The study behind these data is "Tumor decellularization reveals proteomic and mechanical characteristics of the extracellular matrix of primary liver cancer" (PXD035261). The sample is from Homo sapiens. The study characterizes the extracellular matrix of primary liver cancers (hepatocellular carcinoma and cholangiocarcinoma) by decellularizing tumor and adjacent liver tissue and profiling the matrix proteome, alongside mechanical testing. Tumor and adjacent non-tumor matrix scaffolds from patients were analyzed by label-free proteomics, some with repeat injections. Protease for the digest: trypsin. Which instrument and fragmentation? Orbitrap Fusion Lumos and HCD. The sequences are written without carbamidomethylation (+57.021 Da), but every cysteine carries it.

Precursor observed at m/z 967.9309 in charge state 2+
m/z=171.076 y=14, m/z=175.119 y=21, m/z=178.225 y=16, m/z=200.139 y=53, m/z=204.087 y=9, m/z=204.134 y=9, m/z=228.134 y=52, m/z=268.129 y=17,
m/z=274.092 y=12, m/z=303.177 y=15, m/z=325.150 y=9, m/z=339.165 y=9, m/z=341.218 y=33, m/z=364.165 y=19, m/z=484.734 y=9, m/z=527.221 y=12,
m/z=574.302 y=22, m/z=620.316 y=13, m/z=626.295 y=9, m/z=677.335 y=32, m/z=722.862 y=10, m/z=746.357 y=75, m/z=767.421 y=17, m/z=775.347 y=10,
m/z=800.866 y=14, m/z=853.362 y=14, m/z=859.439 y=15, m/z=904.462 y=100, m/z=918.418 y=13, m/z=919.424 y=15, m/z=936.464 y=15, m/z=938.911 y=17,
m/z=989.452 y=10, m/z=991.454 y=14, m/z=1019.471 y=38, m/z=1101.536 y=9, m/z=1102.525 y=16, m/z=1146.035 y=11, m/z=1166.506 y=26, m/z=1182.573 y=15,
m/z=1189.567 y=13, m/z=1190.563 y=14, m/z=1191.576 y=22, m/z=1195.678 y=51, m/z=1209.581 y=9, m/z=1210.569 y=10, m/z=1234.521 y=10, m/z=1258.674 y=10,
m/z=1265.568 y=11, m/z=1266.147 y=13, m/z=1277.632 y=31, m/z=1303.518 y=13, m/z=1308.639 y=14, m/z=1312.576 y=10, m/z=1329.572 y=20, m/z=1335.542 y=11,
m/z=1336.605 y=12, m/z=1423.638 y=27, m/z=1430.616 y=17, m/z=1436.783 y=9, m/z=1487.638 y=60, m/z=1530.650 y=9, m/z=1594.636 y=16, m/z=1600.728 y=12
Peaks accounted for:
175.119: y1 +R
303.177: y2 +Q
620.316: y5 +PGY
677.335: y6 +G
1594.636: y13
228.134: b2 +NL
341.218: b3 +I
200.139: a2
Top hit: NLIGTYM[Dioxidation]CICGPGYQR (confidence 40%); another sequence or form (confidence 60%)